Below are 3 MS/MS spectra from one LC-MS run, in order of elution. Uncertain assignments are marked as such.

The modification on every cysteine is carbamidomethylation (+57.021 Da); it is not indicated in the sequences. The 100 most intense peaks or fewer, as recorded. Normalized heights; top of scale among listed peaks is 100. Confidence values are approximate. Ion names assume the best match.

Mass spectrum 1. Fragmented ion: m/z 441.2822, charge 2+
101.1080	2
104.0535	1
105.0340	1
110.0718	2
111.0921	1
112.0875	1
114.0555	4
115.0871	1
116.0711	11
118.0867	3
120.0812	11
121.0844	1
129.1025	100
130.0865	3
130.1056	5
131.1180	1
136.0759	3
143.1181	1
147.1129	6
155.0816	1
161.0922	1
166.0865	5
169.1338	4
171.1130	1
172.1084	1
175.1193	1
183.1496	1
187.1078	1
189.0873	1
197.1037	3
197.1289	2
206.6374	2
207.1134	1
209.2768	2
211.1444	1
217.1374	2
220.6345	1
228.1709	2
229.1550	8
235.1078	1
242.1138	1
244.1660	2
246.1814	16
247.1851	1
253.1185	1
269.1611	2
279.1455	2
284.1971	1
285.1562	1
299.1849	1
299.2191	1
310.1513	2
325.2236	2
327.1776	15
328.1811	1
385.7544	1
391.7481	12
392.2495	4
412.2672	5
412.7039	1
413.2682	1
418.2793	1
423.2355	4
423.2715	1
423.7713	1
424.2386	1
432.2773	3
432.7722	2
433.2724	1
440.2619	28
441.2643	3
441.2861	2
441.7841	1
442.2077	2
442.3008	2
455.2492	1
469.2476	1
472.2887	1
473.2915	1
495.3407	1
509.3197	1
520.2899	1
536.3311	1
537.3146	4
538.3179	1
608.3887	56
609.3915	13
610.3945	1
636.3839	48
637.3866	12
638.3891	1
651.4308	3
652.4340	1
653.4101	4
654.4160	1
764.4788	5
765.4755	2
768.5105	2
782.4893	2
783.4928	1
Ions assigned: 118.09 (y1) | 246.18 (y2) | 768.51 (y7) | 114.06 (b1) | 327.18 (b3) | 220.63 (b4(2+)) | 537.31 (b5) | 269.16 (b5(2+)) | 636.38 (b6) | 764.48 (b7) | 228.17 (y2-18) | 229.16 (y2-17) | 310.15 (b3-17) | 423.24 (b4-17) | 520.29 (b5-17) | 299.18 (a3) | 509.32 (a5) | 608.39 (a6) | 432.28 (p-18(2+)) | 432.77 (p-17(2+)) | 441.29 (p(2+)) | 325.22 (internal PVK) | 101.11 (imm(K)) | 112.09 (imm(R-17)) | 247.19 (y2 M+1) | 328.18 (b3 M+1) | 424.24 (b4-17 M+1) | 433.27 (p-17(2+) M+1) | 441.78 (p(2+) M+1) | 538.32 (b5 M+1) | 609.39 (a6 M+1) | 610.39 (a6 M+2) | 637.39 (b6 M+1) | 638.39 (b6 M+2) | 765.48 (b7 M+1)
Proposed peptides:
- [Acetyl]-AGRLPVKV | 98%
Cleavages seen: 6 of 7

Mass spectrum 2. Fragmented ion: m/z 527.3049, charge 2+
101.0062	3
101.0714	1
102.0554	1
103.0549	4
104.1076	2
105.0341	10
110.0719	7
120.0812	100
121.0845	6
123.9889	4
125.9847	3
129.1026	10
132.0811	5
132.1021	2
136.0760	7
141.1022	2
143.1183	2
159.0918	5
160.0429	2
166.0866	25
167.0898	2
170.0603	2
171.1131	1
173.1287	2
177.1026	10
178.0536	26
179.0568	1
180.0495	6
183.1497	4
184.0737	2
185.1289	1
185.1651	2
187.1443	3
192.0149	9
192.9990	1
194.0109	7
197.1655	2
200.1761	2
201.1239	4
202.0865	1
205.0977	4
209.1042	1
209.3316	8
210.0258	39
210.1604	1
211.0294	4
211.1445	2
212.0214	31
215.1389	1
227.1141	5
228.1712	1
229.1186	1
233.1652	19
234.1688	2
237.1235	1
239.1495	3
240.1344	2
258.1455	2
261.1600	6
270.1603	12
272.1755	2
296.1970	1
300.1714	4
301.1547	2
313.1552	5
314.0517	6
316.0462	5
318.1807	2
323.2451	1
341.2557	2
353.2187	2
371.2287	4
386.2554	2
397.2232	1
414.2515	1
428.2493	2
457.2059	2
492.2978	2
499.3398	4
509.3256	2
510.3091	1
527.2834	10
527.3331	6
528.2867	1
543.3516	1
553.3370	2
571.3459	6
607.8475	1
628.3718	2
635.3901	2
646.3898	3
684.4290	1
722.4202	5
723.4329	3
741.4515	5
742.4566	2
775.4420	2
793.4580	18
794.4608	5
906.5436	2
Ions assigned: 166.09 (y1) | 313.16 (y2) | 258.15 (b2) | 371.23 (b3) | 571.35 (b5) | 684.43 (b6) | 741.45 (b7) | 240.13 (b2-18) | 353.22 (b3-18) | 553.34 (b5-18) | 543.35 (a5) | 318.18 (internal IGF) | 102.06 (imm(E)) | 120.08 (imm(F)) | 121.08 (imm(F) M+1) | 167.09 (y1 M+1) | 742.46 (b7 M+1)
Proposed peptides:
- KEITVIGFF | 98%
Cleavages seen: 6 of 8

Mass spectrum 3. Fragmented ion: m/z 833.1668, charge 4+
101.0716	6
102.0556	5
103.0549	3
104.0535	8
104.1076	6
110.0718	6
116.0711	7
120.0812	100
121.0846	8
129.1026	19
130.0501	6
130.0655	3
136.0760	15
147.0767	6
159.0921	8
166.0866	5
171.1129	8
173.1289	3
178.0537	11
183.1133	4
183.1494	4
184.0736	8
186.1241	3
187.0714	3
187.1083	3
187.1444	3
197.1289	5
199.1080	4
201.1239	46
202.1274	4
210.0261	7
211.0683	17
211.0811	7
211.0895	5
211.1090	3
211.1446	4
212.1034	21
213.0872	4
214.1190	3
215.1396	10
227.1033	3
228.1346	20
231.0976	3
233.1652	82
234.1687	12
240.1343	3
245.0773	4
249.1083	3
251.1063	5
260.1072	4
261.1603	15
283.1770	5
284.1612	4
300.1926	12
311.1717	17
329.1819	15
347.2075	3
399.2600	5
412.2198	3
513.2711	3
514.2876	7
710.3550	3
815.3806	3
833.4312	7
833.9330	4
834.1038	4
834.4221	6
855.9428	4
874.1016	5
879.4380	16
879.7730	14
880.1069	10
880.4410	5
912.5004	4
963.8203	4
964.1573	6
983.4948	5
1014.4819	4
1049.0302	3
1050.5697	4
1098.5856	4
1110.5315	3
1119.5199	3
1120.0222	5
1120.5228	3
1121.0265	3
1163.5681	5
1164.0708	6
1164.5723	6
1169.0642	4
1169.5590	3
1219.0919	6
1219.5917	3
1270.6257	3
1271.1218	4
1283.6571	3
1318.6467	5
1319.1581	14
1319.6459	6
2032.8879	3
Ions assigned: no assignments
Proposed peptides: no peptide assigned

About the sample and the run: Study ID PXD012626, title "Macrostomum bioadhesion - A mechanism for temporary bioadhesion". Derived from Macrostomum lignano. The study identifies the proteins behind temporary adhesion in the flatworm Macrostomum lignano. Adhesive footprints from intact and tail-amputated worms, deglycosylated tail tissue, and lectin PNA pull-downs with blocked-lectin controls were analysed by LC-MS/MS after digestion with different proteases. Experimental condition: strain: DV1; material: tail tissue; extract: deglycosylated. Digested with Lys-N. Instrument: Q Exactive, HCD.